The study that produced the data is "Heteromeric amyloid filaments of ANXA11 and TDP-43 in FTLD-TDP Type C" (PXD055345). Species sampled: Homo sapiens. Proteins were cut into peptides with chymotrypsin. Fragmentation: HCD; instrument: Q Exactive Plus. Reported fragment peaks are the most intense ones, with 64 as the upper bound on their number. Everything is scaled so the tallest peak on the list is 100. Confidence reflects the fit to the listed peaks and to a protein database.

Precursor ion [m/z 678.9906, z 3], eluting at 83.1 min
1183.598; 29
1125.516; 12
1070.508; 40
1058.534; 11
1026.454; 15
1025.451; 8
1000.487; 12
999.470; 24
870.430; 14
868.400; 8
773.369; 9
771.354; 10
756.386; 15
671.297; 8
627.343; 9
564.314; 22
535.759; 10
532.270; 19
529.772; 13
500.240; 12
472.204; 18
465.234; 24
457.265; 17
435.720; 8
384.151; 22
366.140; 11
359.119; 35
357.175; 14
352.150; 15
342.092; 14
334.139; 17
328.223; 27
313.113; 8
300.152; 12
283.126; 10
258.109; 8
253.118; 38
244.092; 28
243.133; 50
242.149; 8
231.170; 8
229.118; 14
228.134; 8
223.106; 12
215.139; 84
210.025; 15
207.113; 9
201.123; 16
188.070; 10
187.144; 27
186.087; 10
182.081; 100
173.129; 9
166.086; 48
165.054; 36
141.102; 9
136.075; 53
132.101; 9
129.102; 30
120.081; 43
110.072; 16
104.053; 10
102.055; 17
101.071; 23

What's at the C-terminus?
Tyrosine, symbol Y.

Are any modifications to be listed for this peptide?
No.

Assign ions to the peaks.
101.07	Imm-Q
102.06	Imm-E
136.08	Imm-Y
182.08	y1
201.12	a2
229.12	b2
253.12	y2
300.15	int AID
357.18	int IDQ
359.12	int DQD
435.72	b7++
472.20	int IDQD
500.24	b8++
535.76	b9++
627.34	b5
756.39	b6
771.35	b13++
870.43	b7
999.47	b8
1070.51	b9
1183.60	b10

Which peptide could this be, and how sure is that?
LDRLEENEAIDQDLQAY
Assignment confidence: 0.99

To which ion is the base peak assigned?
The signal at m/z 182.081 is annotated y1: the last residue (Y), charge 1+.

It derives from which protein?
Protein TANC2 (TANC2, Q9HCD6), residues 597 to 613.

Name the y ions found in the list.
y1 and y2.

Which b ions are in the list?
b2, b5, b6, b7, b8, b9, b10 and b13.